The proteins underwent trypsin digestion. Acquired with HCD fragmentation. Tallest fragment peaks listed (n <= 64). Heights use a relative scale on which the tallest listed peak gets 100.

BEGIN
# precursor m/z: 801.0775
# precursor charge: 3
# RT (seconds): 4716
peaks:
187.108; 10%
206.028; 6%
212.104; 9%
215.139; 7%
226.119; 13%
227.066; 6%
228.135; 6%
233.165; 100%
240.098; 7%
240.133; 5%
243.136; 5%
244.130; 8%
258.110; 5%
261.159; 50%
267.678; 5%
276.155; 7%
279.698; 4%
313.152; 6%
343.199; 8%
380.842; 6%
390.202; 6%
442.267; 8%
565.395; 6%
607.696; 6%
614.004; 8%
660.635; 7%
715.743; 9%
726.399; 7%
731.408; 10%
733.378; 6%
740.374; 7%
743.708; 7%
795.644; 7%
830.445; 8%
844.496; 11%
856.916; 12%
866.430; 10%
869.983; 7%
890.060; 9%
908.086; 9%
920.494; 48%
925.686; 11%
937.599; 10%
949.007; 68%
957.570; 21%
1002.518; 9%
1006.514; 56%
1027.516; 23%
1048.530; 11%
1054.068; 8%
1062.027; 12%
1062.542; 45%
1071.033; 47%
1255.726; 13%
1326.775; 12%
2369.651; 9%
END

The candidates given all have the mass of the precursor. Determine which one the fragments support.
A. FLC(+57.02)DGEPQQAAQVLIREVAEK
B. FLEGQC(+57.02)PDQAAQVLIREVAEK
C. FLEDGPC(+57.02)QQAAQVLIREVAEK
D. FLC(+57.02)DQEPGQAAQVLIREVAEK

C, which is FLEDGPC(+57.02)QQAAQVLIREVAEK.

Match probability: 99%
Matched peaks: internal-LE-CO (215.139), internal-QV (228.135), a2 (233.165), internal-LE (243.136), b2 (261.159), y2 (276.155), b3 (390.202), y6 (731.408), y7 (844.496), y16²⁺ (920.494), y17²⁺ (949.007), y8 (957.570), y18²⁺ (1006.514), y19-H2O²⁺ (1062.027), y19²⁺ (1071.033), y11 (1255.726), y12 (1326.775)